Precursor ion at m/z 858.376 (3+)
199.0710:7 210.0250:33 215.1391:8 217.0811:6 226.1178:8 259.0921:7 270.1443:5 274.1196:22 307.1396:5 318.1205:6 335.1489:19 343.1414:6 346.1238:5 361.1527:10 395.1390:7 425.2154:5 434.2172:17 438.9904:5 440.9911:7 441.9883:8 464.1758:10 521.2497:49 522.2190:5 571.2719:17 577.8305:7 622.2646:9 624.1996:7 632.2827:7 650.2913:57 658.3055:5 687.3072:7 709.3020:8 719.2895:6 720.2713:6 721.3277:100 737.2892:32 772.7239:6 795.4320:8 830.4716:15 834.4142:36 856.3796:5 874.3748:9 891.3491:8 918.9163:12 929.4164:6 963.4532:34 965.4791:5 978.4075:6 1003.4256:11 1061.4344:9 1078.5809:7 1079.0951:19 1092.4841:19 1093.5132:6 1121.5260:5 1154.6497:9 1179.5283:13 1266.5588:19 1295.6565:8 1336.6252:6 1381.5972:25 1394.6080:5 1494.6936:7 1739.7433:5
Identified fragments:
| m/z | ion |
|---|---|
| 335.1489 | y2 |
| 434.2172 | y3 |
| 521.2497 | y4 |
| 650.2913 | y5 |
| 721.3277 | y6 |
| 834.4142 | y7 |
| 963.4532 | y8 |
| 1179.5283 | y10 |
| 1266.5588 | y11 |
| 1381.5972 | y12 |
| 918.9163 | y17++ |
| 274.1196 | b2 |
| 361.1527 | b3 |
| 622.2646 | b5 |
| 737.2892 | b6 |
| 318.1205 | y2-NH3 |
| 632.2827 | y5-H2O |
| 343.1414 | b3-H2O |
| 720.2713 | b6-NH3 |
| 1061.4344 | b10-H2O |
| 199.0710 | internal SE-H2O |
| 215.1391 | internal TL |
| 217.0811 | internal SE |
| 259.0921 | internal EE |
| 346.1238 | internal SEE |
| 395.1390 | internal C(+57.02)SF |
| 464.1758 | internal SFND |
| 571.2719 | internal PGSTLD |
Peptide candidates:
#1 IC(+57.02)SFNDPGSTLDSSEELAESVC(+57.02)R 99%
Modifications: carbamidomethylation on C2 and carbamidomethylation on C22
Elemental formula: C104H165N29O43S2
Backbone bonds with an ion: 14 of 22
Stretches of unproven order: I1-C2, F4-N5, P7-L11, S14-E15, C22-R23

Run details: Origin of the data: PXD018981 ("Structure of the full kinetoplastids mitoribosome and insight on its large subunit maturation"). The study's record names Leishmania tarentolae and Trypanosoma cruzi cruzi. The protease used was trypsin. MS used: Q Exactive.